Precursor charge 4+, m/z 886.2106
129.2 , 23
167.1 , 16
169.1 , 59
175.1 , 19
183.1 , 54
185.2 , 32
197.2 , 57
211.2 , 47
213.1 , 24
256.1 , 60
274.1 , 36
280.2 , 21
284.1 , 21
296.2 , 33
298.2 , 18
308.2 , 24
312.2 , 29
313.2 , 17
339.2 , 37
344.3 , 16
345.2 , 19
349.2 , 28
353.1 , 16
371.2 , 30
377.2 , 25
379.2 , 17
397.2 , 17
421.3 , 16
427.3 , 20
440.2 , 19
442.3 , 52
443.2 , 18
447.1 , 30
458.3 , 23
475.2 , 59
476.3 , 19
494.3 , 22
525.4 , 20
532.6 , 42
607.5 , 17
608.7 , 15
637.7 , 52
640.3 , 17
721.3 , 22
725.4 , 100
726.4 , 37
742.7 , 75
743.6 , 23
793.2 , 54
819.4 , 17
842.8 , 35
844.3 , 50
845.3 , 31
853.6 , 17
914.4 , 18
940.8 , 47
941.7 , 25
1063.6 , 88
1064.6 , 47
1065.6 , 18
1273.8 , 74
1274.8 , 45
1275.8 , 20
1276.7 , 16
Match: unassigned

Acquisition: Species of origin: Mus musculus. Instrument used: Orbitrap Fusion Lumos. The fragment scans are low resolution (about ±0.5 m/z).